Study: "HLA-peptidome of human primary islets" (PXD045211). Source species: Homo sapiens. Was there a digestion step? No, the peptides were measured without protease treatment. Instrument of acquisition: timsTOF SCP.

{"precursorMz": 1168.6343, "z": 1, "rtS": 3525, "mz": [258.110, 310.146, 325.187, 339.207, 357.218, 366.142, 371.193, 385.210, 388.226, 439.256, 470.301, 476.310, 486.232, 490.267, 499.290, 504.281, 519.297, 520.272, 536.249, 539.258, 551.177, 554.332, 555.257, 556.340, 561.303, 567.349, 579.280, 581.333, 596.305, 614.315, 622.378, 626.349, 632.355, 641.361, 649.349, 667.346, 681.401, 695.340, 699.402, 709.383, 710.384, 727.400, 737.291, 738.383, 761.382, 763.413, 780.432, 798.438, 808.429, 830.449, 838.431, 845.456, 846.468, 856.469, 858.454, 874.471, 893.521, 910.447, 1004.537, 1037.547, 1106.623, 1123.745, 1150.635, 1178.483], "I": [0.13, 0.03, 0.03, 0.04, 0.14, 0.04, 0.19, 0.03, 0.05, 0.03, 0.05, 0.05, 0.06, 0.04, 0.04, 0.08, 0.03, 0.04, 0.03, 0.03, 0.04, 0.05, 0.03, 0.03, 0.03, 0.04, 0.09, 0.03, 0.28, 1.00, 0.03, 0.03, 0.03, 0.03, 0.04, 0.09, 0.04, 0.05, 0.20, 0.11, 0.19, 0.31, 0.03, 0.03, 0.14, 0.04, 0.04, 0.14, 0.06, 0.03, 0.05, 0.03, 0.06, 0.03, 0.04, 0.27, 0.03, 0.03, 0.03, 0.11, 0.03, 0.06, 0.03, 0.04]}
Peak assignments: 798.438 is y6 | 258.110 is b2 | 371.193 is b3 | 499.290 is b4 | 614.315 is b5 | 727.400 is b6 | 874.471 is b7 | 1037.547 is b8 | 780.432 is y6-H2O | 893.521 is y7-H2O | 596.305 is b5-H2O | 709.383 is b6-H2O | 710.384 is b6-NH3 | 856.469 is b7-H2O | 699.402 is a6 | 846.468 is a7 | 1150.635 is prec-H2O | 357.218 is int(IKD) | 470.301 is int(IKDI) | 504.281 is int(KDIF) | 539.258 is int(DIFY)
Proposed sequence: EQIKDIFYI (prob. 99%)
Monoisotopic mass: 1167.6176 Da; Error: +8.1 ppm; Protein: Phosphorylated adapter RNA export protein (PHAX, Q9H814); Location: 302-310